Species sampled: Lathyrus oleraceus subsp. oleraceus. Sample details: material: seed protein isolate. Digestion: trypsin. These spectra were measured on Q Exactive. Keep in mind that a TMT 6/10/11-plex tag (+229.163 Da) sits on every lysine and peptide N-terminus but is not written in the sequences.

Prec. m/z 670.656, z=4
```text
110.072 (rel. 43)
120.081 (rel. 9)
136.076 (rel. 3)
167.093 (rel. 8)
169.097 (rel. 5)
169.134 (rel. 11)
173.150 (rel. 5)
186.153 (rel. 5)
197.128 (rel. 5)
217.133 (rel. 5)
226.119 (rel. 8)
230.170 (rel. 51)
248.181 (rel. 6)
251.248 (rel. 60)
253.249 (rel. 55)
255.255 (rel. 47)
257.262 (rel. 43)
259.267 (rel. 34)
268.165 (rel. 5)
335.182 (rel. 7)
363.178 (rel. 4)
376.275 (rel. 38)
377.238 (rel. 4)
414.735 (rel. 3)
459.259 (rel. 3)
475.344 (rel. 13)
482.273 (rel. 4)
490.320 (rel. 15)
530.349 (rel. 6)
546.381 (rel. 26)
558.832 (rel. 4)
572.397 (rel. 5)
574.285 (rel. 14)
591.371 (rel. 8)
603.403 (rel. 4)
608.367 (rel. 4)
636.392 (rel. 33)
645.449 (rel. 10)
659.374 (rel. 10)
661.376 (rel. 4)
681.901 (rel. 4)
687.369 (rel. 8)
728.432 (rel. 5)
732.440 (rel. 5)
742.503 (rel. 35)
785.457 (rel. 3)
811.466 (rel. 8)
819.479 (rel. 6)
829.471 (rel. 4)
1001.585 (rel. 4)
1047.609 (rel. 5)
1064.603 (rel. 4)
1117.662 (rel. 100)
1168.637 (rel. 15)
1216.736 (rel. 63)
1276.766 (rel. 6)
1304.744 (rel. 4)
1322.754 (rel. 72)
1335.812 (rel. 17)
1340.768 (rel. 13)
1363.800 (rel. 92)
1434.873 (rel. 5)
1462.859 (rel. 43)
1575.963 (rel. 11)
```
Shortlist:
#1 AKLSSGDVFVIPAGHPVAVK (prob. 90%)
PTMs: only the fixed ones
Formula: C116[13C]12H210N27[15N]3O31
Intensity explained: 51%
Order not fixed by the main ion series: A1-D7, P12-H15
Ion assignments: 376.28: y1; 475.34: y2; 546.38: y3; 645.45: y4; 742.50: y5; 1117.66: b7; 1216.74: b8; 1363.80: b9; 1462.86: b10; 1575.96: b11; 1335.81: a9; 1434.87: a10; 169.10: internal-PA; 169.13: internal-PV-CO; 197.13: internal-PV; 226.12: internal-PAG; 268.17: internal-PVA; 363.18: internal-PAGH; 110.07: immonium H; 120.08: immonium F; 230.17: cleaved tag